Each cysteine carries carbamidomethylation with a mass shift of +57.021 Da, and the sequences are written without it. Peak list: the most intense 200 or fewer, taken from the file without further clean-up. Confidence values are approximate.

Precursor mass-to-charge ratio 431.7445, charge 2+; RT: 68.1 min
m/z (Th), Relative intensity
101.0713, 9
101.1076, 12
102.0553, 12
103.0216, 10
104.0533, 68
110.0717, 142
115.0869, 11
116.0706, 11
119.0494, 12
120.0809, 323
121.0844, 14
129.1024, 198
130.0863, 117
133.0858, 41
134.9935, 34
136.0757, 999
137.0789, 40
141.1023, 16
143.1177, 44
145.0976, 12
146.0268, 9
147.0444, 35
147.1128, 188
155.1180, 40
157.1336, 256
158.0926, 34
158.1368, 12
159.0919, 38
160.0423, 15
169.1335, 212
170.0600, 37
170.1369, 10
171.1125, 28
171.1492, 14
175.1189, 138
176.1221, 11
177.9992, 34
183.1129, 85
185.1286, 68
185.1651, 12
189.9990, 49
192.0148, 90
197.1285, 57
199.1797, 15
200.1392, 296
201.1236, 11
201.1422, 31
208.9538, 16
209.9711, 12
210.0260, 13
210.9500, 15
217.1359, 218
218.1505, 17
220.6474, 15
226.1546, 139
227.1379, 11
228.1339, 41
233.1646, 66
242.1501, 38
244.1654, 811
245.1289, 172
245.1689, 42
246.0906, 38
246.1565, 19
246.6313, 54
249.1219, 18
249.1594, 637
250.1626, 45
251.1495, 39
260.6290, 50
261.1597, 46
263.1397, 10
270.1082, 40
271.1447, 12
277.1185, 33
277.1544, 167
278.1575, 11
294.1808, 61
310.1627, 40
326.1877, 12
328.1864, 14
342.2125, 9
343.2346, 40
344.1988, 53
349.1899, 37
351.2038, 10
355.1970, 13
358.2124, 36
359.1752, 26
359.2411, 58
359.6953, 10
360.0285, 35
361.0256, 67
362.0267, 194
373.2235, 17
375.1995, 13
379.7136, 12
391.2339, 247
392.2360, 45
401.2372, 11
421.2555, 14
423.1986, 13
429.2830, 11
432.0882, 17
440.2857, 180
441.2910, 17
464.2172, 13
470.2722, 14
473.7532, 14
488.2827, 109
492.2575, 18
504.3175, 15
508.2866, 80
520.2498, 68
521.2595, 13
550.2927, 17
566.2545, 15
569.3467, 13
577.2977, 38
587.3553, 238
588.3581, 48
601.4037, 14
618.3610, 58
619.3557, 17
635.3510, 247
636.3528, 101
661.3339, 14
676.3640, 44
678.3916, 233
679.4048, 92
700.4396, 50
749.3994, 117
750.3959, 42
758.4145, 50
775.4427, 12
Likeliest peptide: IMNLPFK
Confidence in the match: 99%
Other candidates: -
PTMs: none
Calculated mass: 861.4782 Da
Intensity explained: 22%
Backbone bonds with an ion: 6 of 6
Species: Homo sapiens
Neutral mass: 861.474 Da
Residues whose order the peaks leave open: none
Fragment annotation: imm(K) = 101.1076 | imm(M) = 104.0533 | imm(F) = 120.0809 | imm(F) iso1 = 121.0844 | y(1)-H2O = 129.1024 | y(1)-NH3 = 130.0863 | y(1) = 147.1128 | a(2) = 217.1359 | b(2) = 245.1289 | y(2)-NH3 = 277.1544 | y(2)-NH3 iso1 = 278.1575 | y(2) = 294.1808 | b(3) = 359.1752 | y(3)-H2O = 373.2235 | y(6)++ = 375.1995 | y(3) = 391.2339 | y(3) iso1 = 392.2360 | y(4) = 504.3175 | y(5) = 618.3610 | y(6) = 749.3994 | y(6) iso1 = 750.3959

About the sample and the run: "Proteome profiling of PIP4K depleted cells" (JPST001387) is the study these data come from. The origin of the sample is Homo sapiens. Sample conditions: strain: U2OS; material: cells. The digestion used trypsin. Data were collected on Q Exactive.